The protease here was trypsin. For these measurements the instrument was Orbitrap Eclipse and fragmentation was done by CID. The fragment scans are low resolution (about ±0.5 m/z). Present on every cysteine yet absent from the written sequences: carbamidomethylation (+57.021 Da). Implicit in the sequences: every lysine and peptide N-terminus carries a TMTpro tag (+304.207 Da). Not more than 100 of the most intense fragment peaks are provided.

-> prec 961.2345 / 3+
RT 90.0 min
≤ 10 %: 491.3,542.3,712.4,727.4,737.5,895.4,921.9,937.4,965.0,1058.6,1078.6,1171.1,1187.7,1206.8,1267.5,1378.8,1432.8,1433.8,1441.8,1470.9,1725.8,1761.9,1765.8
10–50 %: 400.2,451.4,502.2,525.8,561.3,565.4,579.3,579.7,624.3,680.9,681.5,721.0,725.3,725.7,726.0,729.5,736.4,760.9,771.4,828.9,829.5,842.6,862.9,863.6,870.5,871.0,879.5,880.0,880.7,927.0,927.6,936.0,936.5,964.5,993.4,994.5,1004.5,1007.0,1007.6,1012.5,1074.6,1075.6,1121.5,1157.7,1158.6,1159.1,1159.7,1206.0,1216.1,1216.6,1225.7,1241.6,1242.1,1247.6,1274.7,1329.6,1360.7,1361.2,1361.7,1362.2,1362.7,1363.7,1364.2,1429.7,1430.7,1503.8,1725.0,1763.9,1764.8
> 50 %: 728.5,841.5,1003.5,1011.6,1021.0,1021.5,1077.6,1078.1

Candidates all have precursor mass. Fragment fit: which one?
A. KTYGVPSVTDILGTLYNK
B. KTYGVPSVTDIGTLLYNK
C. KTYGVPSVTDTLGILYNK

KTYGVPSVTDTLGILYNK, listed as C.

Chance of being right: 0.99
Ions assigned:
1077.6,b15++
1021.0,b14++
728.5,y3+
841.5,y4+
1011.6,y6+
565.4,y2+
1157.7,b5+
936.0,b12++
1159.1,b16++
828.9,b10++
879.5,b11++
927.0,b12-H2O++
1216.1,b17++
1012.5,y6+ 13C
451.4,y1+
964.5,b13++
579.3,b5++
1158.6,b5+ 13C
1225.7,y8+
842.6,y4+ 13C
729.5,y3+ 13C
721.0,b8++
771.4,b9++ or y11++
870.5,b11-H2O++
1725.0,y13+
862.9,y13++
1058.6,b4+
1441.8,y10+
712.4,y10-H2O++
1725.8,y13+ 13C